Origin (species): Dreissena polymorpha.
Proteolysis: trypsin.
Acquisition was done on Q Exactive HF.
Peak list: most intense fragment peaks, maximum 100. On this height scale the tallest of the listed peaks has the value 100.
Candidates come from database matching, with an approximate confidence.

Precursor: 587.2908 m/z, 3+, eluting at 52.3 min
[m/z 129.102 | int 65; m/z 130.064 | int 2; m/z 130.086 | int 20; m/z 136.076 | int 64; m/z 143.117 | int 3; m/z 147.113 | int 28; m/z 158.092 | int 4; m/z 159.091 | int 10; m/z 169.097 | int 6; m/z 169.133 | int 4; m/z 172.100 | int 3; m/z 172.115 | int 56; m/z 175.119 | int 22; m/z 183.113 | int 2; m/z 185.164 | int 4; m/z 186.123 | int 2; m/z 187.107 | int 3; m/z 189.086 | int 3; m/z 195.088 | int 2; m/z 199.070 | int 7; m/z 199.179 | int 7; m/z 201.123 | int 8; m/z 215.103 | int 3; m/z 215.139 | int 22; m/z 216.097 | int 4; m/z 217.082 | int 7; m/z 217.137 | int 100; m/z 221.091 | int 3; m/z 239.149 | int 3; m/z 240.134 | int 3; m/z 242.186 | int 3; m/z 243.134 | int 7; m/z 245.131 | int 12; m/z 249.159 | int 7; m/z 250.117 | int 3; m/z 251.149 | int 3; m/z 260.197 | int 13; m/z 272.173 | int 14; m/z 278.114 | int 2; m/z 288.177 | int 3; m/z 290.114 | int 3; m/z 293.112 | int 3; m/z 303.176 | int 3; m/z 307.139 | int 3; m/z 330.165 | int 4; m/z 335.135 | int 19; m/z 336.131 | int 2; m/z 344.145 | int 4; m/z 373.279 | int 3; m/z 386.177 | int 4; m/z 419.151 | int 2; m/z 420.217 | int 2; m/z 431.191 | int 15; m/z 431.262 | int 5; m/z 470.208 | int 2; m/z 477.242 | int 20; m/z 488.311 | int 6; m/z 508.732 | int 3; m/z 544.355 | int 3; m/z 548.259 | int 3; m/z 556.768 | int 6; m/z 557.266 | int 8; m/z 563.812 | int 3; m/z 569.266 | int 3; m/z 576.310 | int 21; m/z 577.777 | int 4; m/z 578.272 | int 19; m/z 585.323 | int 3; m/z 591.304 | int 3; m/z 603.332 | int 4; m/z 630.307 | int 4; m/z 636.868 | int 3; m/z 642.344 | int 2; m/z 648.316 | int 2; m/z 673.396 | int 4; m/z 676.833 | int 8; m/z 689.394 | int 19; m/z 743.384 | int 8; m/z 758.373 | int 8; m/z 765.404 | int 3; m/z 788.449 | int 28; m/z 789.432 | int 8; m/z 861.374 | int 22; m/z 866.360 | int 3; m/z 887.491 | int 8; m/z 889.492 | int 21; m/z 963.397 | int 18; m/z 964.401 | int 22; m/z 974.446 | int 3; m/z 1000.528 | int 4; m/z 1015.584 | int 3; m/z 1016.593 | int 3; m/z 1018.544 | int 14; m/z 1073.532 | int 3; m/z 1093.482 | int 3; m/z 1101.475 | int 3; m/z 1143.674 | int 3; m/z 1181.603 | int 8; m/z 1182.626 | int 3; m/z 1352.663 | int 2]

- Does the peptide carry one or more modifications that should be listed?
  No reportable modification.

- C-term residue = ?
  Lysine [K].

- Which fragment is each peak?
  129.102 y1-H2O, 130.086 y1-NH3, 136.076 imm(Y), 147.113 y1, 217.137 a2, 242.186 y2-H2O, 245.131 b2, 260.197 y2, 335.135 internal YGN, 344.145 internal DDL, 373.279 y3, 488.311 y4, 585.323 y5-H2O, 591.304 y10++, 603.332 y5, 648.316 y11++, 676.833 y12++, 758.373 y13++, 788.449 y7, 889.492 y8, 1000.528 y9-H2O, 1018.544 y9, 1181.603 y10, 1352.663 y12

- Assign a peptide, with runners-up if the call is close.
  MIYGNYETGKDDLIK
Estimated probability: 99%

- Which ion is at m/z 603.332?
  The ion at m/z 603.332 is y5, corresponding to the last 5 residues (DDLIK), charge 1+.